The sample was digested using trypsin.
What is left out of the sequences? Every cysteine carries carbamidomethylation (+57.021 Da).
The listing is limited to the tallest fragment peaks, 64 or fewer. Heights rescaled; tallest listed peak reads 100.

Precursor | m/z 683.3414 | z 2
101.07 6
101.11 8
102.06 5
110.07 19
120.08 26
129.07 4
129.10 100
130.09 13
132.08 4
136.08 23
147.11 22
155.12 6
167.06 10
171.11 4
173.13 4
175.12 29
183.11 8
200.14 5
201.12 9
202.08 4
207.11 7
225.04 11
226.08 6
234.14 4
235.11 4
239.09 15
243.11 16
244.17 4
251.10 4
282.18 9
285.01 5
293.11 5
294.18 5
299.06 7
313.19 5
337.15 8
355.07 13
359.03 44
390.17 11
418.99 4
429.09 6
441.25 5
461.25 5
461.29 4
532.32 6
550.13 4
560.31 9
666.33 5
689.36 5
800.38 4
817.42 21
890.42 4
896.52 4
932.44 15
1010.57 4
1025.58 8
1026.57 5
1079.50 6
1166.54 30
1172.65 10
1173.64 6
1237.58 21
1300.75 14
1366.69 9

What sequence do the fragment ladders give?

Converting the precursor at m/z 683.3414 (2+) to neutral mass gives 1364.668 Da.

Reading the y ions from the C-terminus, with water plus a proton (19.018) as the start:
y1 175.12: +156.10 = R
y(n) 461.25: +286.13 = an unread stretch
y(n) 560.31: +99.06 = V
y(n) 689.36: +129.05 = E
y(n) 817.42: +128.06 = Q
y(n) 932.44: +115.02 = D
y(n) 1079.50: +147.06 = F
y(n) 1166.54: +87.04 = S
y(n) 1237.58: +71.04 = A
Mass difference, last y ion to MH+: 128.10 = K

Reading, N- to C-terminus: KASFDQEV<gap 286.13>R (unresolved stretches are given as masses).

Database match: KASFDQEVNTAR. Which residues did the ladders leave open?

NTA accounts for the 286.13 gap (calc. 286.128).
Calculated mass 1364.668 Da; observed 1364.668 Da.

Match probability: 0.99
Peak assignments: y10 = 1166.54; y1 = 175.12; imm. F = 120.08; y7 = 817.42; y11 = 1237.58; y8 = 932.44; y5 = 560.31; b2-NH3 = 183.11; a1 = 101.11; y9 = 1079.50; imm. Q = 101.07; y6 = 689.36; imm. E = 102.06; y4 = 461.25; b2 = 200.14; y7-NH3 = 800.38